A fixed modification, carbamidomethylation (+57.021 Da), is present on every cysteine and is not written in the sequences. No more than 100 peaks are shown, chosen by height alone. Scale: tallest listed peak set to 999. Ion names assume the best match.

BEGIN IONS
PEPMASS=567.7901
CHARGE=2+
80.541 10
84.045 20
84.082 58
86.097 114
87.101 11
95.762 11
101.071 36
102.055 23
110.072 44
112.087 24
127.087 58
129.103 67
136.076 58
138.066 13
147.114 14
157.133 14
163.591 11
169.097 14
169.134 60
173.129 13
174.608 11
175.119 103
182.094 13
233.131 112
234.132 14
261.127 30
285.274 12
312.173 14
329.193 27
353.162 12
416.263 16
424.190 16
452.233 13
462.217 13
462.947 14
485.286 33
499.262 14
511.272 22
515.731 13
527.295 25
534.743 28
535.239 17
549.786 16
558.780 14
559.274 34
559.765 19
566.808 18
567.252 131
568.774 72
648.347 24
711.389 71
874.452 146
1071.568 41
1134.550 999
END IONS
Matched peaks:
175.119 y1
511.272 y4
711.389 y6
874.452 y7
261.127 b2
424.190 b3
233.131 a2
558.780 p-H2O^2
559.274 p-NH3^2
84.045 Imm-Q-NH3
86.097 Imm-L/I
101.071 Imm-Q
110.072 Imm-H
112.087 Imm-R-NH3
136.076 Imm-Y
87.101 Imm-L/I M+1
234.132 a2 M+1
Proposed sequence: M(ox)LYSLAQHR
Estimated probability: 99%
Competing matches: none found
Modified residues: oxidation on M1
Precursor mass error: +0.4 ppm
Intensity explained: 31%
Bond coverage: 4 of 8
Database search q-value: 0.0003
Neutral mass: 1133.566 Da

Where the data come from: Sample: Pseudomonas aeruginosa BWHPSA046. The sample: strain: PAO1; material: total cell lysate; extract: streptavidin enrichment of desthiobiotin-clicked proteins. For digestion, trypsin was used. Measurements were performed with Q Exactive Plus as the instrument. Processing: isotope clusters collapsed and converted to charge 1; other peaks left as measured.